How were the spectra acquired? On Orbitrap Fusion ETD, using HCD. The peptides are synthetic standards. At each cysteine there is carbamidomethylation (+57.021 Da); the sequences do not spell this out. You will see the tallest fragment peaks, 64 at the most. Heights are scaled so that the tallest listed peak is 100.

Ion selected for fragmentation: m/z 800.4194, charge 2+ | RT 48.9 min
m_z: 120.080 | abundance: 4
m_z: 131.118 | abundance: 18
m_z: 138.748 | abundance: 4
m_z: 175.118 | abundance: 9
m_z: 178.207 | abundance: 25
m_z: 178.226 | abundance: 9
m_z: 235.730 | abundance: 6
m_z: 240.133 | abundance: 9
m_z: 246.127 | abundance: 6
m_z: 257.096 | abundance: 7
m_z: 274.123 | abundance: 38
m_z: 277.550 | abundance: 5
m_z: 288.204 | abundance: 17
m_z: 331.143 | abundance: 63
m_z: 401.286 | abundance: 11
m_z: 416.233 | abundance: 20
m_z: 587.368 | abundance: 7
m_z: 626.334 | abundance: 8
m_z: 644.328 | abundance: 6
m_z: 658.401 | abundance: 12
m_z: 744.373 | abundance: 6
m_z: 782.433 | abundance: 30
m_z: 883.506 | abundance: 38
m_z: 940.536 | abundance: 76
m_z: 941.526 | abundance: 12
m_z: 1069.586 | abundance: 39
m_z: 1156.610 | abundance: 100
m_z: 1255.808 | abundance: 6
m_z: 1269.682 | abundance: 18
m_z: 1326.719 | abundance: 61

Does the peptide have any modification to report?
No.

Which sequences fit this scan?
#1 LCGLSEGPQAWLLR: 0.99

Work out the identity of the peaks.
y1 at 175.12; y2 at 288.20; y3 at 401.29; y4 at 587.37; y5 at 658.40; y7 at 883.51; y8 at 940.54; y9 at 1069.59; y10 at 1156.61; y11 at 1269.68; y12 at 1326.72; b2 at 274.12; b3 at 331.14; y11-H2O²⁺ at 626.33; a2 at 246.13

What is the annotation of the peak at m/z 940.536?
Ion: y8. m/z: 940.536. Corresponds to the last 8 residues (GPQAWLLR), charge 1+.